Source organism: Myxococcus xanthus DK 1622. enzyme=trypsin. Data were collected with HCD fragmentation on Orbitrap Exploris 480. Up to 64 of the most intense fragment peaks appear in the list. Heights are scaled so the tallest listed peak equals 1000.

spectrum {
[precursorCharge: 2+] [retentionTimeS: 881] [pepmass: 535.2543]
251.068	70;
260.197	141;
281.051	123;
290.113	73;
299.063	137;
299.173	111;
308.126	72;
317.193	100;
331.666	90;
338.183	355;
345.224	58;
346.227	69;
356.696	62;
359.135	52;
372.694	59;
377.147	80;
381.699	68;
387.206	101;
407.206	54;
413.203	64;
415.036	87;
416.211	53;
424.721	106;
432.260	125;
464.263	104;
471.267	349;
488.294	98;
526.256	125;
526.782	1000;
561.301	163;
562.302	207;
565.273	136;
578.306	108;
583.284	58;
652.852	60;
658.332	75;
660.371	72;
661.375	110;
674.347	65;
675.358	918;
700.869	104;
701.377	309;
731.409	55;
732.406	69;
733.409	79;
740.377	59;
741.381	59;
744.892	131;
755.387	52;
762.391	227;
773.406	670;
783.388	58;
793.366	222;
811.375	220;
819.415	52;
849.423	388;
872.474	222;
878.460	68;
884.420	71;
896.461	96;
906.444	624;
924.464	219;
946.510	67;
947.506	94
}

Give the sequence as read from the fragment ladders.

The 2+ precursor at m/z 535.2543 corresponds to a neutral mass of 1068.494 Da.

y ions in order from the C-terminus, measured from water plus a proton (19.018):
y? 317.193: +298.175 = unidentified residues
y? 464.263: +147.070 = F
y? 578.306: +114.043 = N
y? 675.358: +97.052 = P
y? 762.391: +87.033 = S
y? 849.423: +87.032 = S
y? 906.444: +57.021 = G
Final y -> MH+: 163.06 = Y

Combined: YGSSPNF[298.175]. These steps give only the mass of each gap.

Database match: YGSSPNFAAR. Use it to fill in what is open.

- AAR: calculated 298.175, observed 298.175
Calculated mass 1068.499 Da; observed 1068.494 Da.

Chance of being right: 99%
Peak assignments: 675.36 y(6) | 906.44 y(9) | 849.42 y(8) | 338.18 y(6)(2+) | 762.39 y(7) | 526.26 prec-H2O(2+) | 578.31 y(5) | 464.26 y(4) | 317.19 y(3) | 377.15 b(4)-H2O | 658.33 y(6)-NH3 | 290.11 b(3)-H2O | 308.13 b(3) | 381.70 y(7)(2+) | 372.69 y(7)-H2O(2+) | 416.21 y(8)-H2O(2+)